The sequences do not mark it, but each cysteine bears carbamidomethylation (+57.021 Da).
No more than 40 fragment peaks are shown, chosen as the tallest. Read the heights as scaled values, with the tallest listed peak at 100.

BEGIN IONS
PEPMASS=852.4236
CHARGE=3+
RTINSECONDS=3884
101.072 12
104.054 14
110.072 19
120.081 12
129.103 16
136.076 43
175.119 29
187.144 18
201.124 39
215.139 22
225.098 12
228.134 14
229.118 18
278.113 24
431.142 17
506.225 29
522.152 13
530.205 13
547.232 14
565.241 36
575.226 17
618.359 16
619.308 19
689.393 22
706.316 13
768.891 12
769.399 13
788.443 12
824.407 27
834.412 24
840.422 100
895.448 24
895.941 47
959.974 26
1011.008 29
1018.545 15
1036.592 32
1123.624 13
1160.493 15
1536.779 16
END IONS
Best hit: DIYNLQQPEDSQSPHLASVGSLR with an M+1 precursor
Confidence: 0.90
Intensity explained: 58% | Taxon: Homo sapiens | Order not shown by the fragments: D1-I2, Y3-N4, P8-Q12, P14-L16, S18-L22
Assigned peaks:
- Imm-Q, 101.07
- Imm-H, 110.07
- Imm-Y, 136.08
- y1, 175.12
- a2, 201.12
- internal-NL, 228.13
- b2, 229.12
- internal-YN, 278.11
- b4, 506.23
- y6, 618.36
- b5, 619.31
- y7, 689.39
- y16 2+, 840.42
- y17-H2O 2+, 895.45
- y17-NH3 2+, 895.94
- y18-NH3 2+, 959.97
- y10, 1036.59
- y11, 1123.62

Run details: This one is from Homo sapiens. The sample: material: bladder tissue; method: LC-MS/MS, Q Exactive HF. Proteolysis was carried out with trypsin. Fragmentation | HCD.